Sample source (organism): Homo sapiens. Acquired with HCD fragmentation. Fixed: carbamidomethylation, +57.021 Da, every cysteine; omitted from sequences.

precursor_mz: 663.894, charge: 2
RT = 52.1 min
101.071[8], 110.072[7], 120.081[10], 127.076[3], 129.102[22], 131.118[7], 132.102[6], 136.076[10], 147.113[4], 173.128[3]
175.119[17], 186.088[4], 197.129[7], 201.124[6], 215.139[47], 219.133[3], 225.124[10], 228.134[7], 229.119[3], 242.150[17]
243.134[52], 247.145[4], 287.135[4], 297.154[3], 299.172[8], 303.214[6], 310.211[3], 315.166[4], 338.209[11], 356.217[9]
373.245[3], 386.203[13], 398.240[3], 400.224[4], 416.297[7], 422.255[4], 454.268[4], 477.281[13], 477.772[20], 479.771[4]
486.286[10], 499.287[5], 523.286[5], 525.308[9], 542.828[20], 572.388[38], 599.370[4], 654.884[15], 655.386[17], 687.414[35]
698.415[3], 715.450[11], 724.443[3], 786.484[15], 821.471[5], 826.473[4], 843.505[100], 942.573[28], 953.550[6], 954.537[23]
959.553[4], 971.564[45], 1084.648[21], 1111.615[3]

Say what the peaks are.
immonium Q: 101.071
y1: 175.119
QG internal: 186.088
a2: 215.139
b2-H2O: 225.124
LQ internal: 242.150
b2: 243.134
LQG internal: 299.172
y2: 303.214
b3-H2O: 338.209
b3: 356.217
LQGV internal: 398.240
y3: 416.297
y8^2+: 422.255
y9-H2O^2+: 477.281
y9-NH3^2+: 477.772
y9^2+: 486.286
b5-H2O: 523.286
y10^2+: 542.828
y5: 572.388
y11^2+: 599.370
p-H2O^2+: 654.884
p-H2O^2+ isotope: 655.386
y6: 687.414
y7: 786.484
y8-NH3: 826.473
y8: 843.505
y9-H2O: 953.550
y9-NH3: 954.537
y9: 971.564
y10: 1084.648

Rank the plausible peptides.
ELLQGVDGVIKR
Assignment confidence: near certain